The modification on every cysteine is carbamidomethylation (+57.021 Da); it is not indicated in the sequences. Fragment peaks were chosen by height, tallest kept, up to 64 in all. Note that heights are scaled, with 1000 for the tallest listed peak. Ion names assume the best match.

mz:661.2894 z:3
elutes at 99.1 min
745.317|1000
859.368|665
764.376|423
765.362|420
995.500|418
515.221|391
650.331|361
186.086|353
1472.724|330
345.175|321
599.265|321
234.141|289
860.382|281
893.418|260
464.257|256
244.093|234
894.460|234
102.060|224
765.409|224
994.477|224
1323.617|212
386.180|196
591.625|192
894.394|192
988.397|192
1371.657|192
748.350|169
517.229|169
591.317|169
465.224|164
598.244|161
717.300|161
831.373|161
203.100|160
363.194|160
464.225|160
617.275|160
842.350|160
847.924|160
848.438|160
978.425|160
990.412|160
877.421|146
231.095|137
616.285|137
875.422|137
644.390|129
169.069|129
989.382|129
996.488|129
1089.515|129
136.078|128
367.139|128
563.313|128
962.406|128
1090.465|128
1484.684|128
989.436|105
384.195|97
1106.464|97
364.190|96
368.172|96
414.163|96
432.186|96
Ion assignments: 234.141 (y2+); 363.194 (y3+); 563.313 (y5+); 650.331 (y6+); 764.376 (y7+); 893.418 (y8+); 994.477 (y9+); 136.078 (b2++); 386.180 (b3+); 515.221 (b4+); 745.317 (b6+); 859.368 (b7+); 988.397 (b8+); 345.175 (y3-H2O+); 875.422 (y8-H2O+); 1106.464 (y10-NH3+); 368.172 (b3-H2O+)
Suggested sequence: RNDETENETENSVTESK, 0.99
Modified residues: none; Intensity explained: 37%; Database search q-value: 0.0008; Source protein: Translation initiation factor IF-2 (infB, Q9ZM46); Protein positions: 222-238; Taxon: Helicobacter pylori; Stretches of unproven order: R1-N2, T5-E6, V13-T14, S16-K17

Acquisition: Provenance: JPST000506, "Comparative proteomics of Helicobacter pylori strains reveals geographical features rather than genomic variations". Sample conditions: organism: Helicobacter pylori. The digestion used trypsin.